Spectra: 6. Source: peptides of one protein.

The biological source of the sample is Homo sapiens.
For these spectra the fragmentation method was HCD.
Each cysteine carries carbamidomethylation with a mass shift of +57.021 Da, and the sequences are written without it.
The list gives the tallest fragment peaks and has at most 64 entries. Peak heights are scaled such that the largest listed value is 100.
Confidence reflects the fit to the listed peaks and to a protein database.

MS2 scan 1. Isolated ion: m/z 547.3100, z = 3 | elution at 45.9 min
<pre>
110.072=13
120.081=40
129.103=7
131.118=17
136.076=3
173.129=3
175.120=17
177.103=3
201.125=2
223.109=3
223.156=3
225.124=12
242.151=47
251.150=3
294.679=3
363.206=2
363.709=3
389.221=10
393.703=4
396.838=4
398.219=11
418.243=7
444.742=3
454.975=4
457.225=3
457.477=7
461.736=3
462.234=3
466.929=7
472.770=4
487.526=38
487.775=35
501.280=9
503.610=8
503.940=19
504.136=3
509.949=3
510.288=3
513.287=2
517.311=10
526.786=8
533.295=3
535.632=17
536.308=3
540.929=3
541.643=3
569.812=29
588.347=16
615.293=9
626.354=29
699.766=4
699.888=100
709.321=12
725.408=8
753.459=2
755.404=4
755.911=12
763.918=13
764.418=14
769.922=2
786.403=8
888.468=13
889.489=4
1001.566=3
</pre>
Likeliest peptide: LQFLHIYHAVKDR (0.99)
Fragment annotation: 110.072 is immonium H; 120.081 is immonium F; 136.076 is immonium Y; 175.120 is y1; 223.156 is internal-LH-CO; 225.124 is b2-NH3; 242.151 is b2; 251.150 is internal-LH; 294.679 is y5²⁺; 363.206 is y6²⁺; 389.221 is b3; 398.219 is internal-FLH; 418.243 is y3; 444.742 is y7²⁺; 466.929 is y11³⁺; 501.280 is y8²⁺; 517.311 is y4; 526.786 is b8²⁺; 569.812 is y9²⁺; 588.347 is y5; 626.354 is y10²⁺; 699.888 is y11²⁺; 725.408 is y6; 755.404 is y12-NH3²⁺; 763.918 is y12²⁺; 764.418 is y12²⁺ M+1; 888.468 is y7; 1001.566 is y8

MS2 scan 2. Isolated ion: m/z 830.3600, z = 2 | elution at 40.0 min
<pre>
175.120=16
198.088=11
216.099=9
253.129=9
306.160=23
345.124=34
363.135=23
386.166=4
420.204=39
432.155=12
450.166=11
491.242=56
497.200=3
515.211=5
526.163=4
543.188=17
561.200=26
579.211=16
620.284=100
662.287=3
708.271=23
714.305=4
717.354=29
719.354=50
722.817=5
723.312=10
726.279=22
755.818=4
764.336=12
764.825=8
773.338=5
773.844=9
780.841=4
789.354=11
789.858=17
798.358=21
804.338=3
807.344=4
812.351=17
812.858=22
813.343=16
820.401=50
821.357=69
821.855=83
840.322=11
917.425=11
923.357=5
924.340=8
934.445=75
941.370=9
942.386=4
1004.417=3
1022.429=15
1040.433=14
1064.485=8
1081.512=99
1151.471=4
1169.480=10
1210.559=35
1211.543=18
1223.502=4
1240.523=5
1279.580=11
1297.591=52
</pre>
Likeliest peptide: GGTM[+15.9949]SEFNTVEANMR (0.99)
Fragment annotation: 175.120 is y1; 198.088 is b3-H2O; 216.099 is b3; 306.160 is y2; 345.124 is b4-H2O; 363.135 is b4; 386.166 is b5-CH4SO; 420.204 is y3; 432.155 is b5-H2O; 450.166 is b5; 491.242 is y4; 515.211 is b6-CH4SO; 561.200 is b6-H2O; 579.211 is b6; 620.284 is y5; 708.271 is b7-H2O; 714.305 is y12-NH3²⁺; 719.354 is y6; 722.817 is y12²⁺; 726.279 is b7; 764.336 is y13-H2O²⁺; 764.825 is y13-NH3²⁺; 773.338 is y13²⁺; 773.844 is y13²⁺ M+1; 798.358 is p-CH4SO²⁺; 820.401 is y7; 821.357 is p-H2O²⁺; 821.855 is p-NH3²⁺; 840.322 is b8; 917.425 is y8-NH3; 923.357 is b9-H2O; 924.340 is b9-NH3; 934.445 is y8; 941.370 is b9; 1022.429 is b10-H2O; 1040.433 is b10; 1064.485 is y9-NH3; 1081.512 is y9; 1151.471 is b11-H2O; 1169.480 is b11; 1210.559 is y10; 1223.502 is b12-NH3; 1240.523 is b12; 1279.580 is y11-H2O; 1297.591 is y11

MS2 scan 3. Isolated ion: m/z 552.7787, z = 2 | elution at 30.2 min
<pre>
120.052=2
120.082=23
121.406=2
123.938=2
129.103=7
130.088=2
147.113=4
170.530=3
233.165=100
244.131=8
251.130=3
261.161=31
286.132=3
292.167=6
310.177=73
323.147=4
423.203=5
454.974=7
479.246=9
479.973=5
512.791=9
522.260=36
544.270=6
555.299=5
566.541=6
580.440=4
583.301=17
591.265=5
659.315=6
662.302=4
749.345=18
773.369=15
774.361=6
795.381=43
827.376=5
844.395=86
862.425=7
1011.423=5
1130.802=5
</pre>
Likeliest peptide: FIANHPDYK (0.99)
Fragment annotation: 120.082 is immonium F; 129.103 is y1-H2O; 130.088 is y1-NH3; 147.113 is y1; 233.165 is a2; 261.161 is b2; 292.167 is y2-H2O; 310.177 is y2; 323.147 is internal-ANH; 479.246 is y8²⁺; 522.260 is y4; 544.270 is p-NH3²⁺; 583.301 is b5; 659.315 is y5; 773.369 is y6; 795.381 is b7; 827.376 is y7-NH3; 844.395 is y7

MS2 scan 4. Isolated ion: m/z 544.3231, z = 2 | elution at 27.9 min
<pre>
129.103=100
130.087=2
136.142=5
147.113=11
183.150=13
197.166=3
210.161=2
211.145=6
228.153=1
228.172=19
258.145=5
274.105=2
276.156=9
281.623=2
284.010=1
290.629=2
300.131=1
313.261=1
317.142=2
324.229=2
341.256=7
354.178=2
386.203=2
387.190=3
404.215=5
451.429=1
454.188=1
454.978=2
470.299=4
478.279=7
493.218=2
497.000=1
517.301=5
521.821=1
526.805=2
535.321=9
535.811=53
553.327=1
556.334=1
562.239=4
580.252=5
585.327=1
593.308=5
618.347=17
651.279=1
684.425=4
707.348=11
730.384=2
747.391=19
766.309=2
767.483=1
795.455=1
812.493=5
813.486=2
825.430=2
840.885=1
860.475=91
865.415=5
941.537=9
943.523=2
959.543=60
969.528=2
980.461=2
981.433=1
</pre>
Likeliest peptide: KVLETLQEK (0.99)
Fragment annotation: 129.103 is y1-H2O; 130.087 is y1-NH3; 147.113 is y1; 210.161 is b2-H2O; 211.145 is b2-NH3; 228.172 is b2; 258.145 is y2-H2O; 276.156 is y2; 313.261 is a3; 324.229 is b3-NH3; 341.256 is b3; 386.203 is y3-H2O; 387.190 is y3-NH3; 404.215 is y3; 470.299 is b4; 517.301 is y4; 535.321 is p-H2O²⁺; 535.811 is p-NH3²⁺; 618.347 is y5; 684.425 is b6; 747.391 is y6; 812.493 is b7; 860.475 is y7; 941.537 is b8; 959.543 is y8

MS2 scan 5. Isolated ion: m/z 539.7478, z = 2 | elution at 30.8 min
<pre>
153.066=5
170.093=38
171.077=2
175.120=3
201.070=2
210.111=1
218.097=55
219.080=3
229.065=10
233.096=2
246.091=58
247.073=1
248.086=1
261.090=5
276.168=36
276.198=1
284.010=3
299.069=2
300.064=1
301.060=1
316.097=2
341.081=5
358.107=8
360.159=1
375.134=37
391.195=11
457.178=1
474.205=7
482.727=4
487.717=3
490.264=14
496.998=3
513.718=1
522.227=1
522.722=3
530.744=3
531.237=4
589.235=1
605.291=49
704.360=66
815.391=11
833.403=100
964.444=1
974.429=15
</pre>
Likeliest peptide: NMEVDVDTR (0.99)
Fragment annotation: 175.120 is y1; 218.097 is a2; 229.065 is b2-NH3; 233.096 is internal-ME-CO; 246.091 is b2; 261.090 is internal-ME; 276.168 is y2; 358.107 is b3-NH3; 360.159 is internal-MEV; 375.134 is b3; 391.195 is y3; 457.178 is b4-NH3; 474.205 is b4; 482.727 is y8²⁺; 490.264 is y4; 530.744 is p-H2O²⁺; 531.237 is p-NH3²⁺; 589.235 is b5; 605.291 is y5; 704.360 is y6; 815.391 is y7-H2O; 833.403 is y7; 964.444 is y8

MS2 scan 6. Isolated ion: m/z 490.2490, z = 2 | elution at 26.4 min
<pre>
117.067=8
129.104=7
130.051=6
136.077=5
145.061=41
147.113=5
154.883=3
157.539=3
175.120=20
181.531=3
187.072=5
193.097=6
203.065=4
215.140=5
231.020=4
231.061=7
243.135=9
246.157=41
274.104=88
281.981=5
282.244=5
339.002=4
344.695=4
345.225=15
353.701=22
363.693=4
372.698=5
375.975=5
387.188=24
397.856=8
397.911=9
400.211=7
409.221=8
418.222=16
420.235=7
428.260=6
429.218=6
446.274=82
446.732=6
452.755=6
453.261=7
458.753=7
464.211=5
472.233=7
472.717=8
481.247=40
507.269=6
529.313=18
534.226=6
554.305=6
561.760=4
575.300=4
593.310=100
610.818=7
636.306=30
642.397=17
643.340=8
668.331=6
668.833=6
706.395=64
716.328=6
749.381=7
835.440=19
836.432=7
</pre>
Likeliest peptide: SGELM[+15.9949]TVAR (0.99)
Fragment annotation: 117.067 is a2; 145.061 is b2; 175.120 is y1; 187.072 is internal-GE; 215.140 is internal-EL-CO; 243.135 is internal-EL; 246.157 is y2; 274.104 is b3; 344.695 is y6-H2O²⁺; 345.225 is y3; 353.701 is y6²⁺; 387.188 is b4; 409.221 is y7-H2O²⁺; 418.222 is y7²⁺; 428.260 is y4-H2O; 446.274 is y4; 446.732 is y8²⁺; 481.247 is p-H2O²⁺; 529.313 is y5-CH4SO; 534.226 is b5; 575.300 is y5-H2O; 593.310 is y5; 642.397 is y6-CH4SO; 706.395 is y6; 716.328 is b7-H2O; 835.440 is y7

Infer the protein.
Glutamate--cysteine ligase catalytic subunit (GCLC, P48506).

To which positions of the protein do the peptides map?
LQFLHIYHAVKDR (28-40), KVLETLQEK (73-81), GGTMSEFNTVEANMR (111-125), NMEVDVDTR (544-552), SGELMTVAR (567-575), FIANHPDYK (580-588).

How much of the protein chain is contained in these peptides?
In residues: 64 of 637, or 10%.